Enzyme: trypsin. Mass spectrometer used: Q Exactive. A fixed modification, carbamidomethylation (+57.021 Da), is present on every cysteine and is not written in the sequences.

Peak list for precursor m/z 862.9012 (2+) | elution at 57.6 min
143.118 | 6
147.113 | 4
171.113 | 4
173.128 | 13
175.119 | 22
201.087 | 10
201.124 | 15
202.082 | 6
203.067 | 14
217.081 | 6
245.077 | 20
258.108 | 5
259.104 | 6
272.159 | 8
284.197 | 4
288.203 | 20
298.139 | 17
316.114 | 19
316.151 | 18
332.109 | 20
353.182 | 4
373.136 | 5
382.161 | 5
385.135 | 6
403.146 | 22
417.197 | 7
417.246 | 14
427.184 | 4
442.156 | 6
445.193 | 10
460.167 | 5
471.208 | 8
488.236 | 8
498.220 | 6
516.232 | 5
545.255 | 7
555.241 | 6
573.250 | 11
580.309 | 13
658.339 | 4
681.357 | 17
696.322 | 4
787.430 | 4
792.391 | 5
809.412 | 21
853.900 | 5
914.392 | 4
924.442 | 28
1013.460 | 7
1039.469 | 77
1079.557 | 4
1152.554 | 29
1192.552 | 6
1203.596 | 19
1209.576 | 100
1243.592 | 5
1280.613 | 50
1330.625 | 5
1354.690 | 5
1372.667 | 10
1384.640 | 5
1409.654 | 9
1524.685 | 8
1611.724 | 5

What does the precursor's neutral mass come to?
M = (m/z − 1.00728) × 2 = 1723.788 Da.

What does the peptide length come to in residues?
Residues: 15.

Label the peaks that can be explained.
175.12 [y1], 288.20 [y2], 417.25 [y3], 580.31 [y4], 681.36 [y5], 809.41 [y6], 924.44 [y7], 1039.47 [y8], 1152.55 [y9], 1209.58 [y10], 1280.61 [y11], 1409.65 [y12], 1524.69 [y13], 1611.72 [y14], 201.12 [b2], 316.15 [b3], 445.19 [b4], 516.23 [b5], 573.25 [b6], 792.39 [y6-17], 1192.55 [y10-17], 696.32 [y12-18^2], 298.14 [b3-18], 427.18 [b4-18], 498.22 [b5-18], 555.24 [b6-18], 173.13 [a2], 417.20 [a4], 488.24 [a5], 545.26 [a6], 853.90 [p-18^2], 143.12 [GL-28 internal], 171.11 [GL internal], 201.09 [EA internal], 203.07 [SD internal], 217.08 [DE-28 internal], 245.08 [DE internal], 258.11 [EAG internal], 316.11 [DEA internal], 332.11 [SDE internal], 373.14 [DEAG internal], 403.15 [SDEA internal], 460.17 [DDQT internal]

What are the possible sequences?
LSDEAGLDDQTYELR
Chance of being right: 99%

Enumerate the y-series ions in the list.
y1, y2, y3, y4, y5, y6, y7, y8, y9, y10, y11, y12, y13 and y14.

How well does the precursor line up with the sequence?
Calc. m/z 862.9023, error -1.3 ppm.

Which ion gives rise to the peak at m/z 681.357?
The ion at m/z 681.357 is y5, corresponding to the last 5 residues (TYELR), charge 1+.